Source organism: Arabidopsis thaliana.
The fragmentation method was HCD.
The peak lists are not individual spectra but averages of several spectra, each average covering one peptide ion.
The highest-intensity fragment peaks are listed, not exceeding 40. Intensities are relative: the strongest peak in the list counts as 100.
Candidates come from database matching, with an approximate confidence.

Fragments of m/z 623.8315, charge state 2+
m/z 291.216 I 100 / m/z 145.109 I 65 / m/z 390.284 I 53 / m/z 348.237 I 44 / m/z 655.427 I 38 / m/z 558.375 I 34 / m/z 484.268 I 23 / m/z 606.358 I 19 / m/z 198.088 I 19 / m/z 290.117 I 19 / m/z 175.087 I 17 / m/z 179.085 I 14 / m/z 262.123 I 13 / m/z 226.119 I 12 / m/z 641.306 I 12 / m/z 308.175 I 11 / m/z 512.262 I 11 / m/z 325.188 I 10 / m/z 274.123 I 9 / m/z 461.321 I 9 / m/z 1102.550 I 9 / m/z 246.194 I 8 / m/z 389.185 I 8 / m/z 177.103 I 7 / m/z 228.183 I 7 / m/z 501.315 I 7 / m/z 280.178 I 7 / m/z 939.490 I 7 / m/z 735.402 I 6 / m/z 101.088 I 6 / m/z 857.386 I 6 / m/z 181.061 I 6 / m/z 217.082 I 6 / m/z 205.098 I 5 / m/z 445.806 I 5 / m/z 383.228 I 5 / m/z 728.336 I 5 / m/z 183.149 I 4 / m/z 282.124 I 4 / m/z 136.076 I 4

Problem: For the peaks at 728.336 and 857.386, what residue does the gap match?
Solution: Observed 129.050, residue mass 129.043, matched to glutamate (E).

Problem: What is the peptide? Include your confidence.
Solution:
#1 [iTRAQ4plex]-YGFESEVK[iTRAQ4plex] [high]

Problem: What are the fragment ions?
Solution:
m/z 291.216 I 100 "y_1" / m/z 145.109 I 65 "tag ion" / m/z 390.284 I 53 "y_2" / m/z 348.237 I 44 "?" / m/z 655.427 I 38 "?" / m/z 558.375 I 34 "?" / m/z 484.268 I 23 "a_3" / m/z 606.358 I 19 "y_4" / m/z 198.088 I 19 "?" / m/z 290.117 I 19 "?" / m/z 175.087 I 17 "?" / m/z 179.085 I 14 "?" / m/z 262.123 I 13 "?" / m/z 226.119 I 12 "?" / m/z 641.306 I 12 "b_4" / m/z 308.175 I 11 "b_1" / m/z 512.262 I 11 "b_3" / m/z 325.188 I 10 "?" / m/z 274.123 I 9 "?" / m/z 461.321 I 9 "?" / m/z 1102.550 I 9 "?" / m/z 246.194 I 8 "?" / m/z 389.185 I 8 "?" / m/z 177.103 I 7 "int GF-CO" / m/z 228.183 I 7 "?" / m/z 501.315 I 7 "y_3-H2O" / m/z 280.178 I 7 "a_1" / m/z 939.490 I 7 "y_7" / m/z 735.402 I 6 "y_5" / m/z 101.088 I 6 "?" / m/z 857.386 I 6 "b_6" / m/z 181.061 I 6 "?" / m/z 217.082 I 6 "int ES" / m/z 205.098 I 5 "int GF" / m/z 445.806 I 5 "?" / m/z 383.228 I 5 "?" / m/z 728.336 I 5 "b_5" / m/z 183.149 I 4 "?" / m/z 282.124 I 4 "?" / m/z 136.076 I 4 "Y immonium"

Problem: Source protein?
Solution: Probable plastid-lipid-associated protein 8, chloroplastic (PAP8, Q941D3), residues 205 to 212.

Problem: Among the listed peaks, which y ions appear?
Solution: y1, y2, y4, y5 and y7.

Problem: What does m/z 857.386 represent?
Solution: Peak at m/z 857.386, assigned b_6: the first 6 residues (YGFESE), charge 1+.